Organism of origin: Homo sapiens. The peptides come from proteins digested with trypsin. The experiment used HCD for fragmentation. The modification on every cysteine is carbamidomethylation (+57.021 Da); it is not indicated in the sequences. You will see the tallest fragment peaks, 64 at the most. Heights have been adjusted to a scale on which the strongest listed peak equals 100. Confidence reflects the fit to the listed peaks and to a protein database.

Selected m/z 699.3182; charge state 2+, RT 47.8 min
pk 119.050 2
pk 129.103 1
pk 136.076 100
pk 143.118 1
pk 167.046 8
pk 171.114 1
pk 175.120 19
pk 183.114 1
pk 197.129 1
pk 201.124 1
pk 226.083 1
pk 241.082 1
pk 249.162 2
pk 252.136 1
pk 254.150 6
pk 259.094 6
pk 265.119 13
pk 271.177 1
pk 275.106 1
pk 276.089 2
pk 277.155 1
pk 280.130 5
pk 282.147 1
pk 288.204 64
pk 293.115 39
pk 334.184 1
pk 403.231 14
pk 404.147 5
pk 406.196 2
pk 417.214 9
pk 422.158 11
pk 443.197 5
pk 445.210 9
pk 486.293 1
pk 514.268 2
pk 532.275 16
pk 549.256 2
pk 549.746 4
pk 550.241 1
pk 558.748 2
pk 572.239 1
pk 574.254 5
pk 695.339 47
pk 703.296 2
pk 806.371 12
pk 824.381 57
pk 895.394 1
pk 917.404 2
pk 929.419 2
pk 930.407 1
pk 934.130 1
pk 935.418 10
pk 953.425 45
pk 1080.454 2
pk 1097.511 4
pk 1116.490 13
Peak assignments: y(1) at 175.120 | y(2) at 288.204 | y(3) at 403.231 | y(4) at 532.275 | y(5) at 695.339 | y(6) at 824.381 | y(7) at 953.425 | y(8) at 1116.490 | y(8) 2+ at 558.748 | b(3) at 282.147 | b(4) at 445.210 | b(5) at 574.254 | b(6) at 703.296 | y(2)-NH3 at 271.177 | y(4)-H2O at 514.268 | y(6)-H2O at 806.371 | y(7)-H2O at 935.418 | y(8)-H2O 2+ at 549.746 | y(8)-NH3 2+ at 550.241 | b(3)-NH3 at 265.119 | a(3) at 254.150 | a(4) at 417.214 | internal GI-CO at 143.118 | internal GI at 171.114 | internal EE-H2O at 241.082 | internal IY-CO at 249.162 | internal EE at 259.094 | internal YE-H2O at 275.106 | internal IY at 277.155 | internal YE at 293.115 | internal YEE-H2O at 404.147 | internal IYE at 406.196 | internal YEE at 422.158 | imm(Y) at 136.076
First choice: (-17.03)-QGIYEEYEDIR (99%)
Mods: cyclisation to pyroglutamate on the N-terminus; Calculated monoisotopic mass: 1396.6147 Da; Backbone bonds with an ion: 8 of 10; From protein: Tyrosine-protein phosphatase non-receptor type 9 (PTPN9, P43378); Residues: 301-311; Precursor neutral mass: 1396.622 Da; Stretches of unproven order: Q1-I3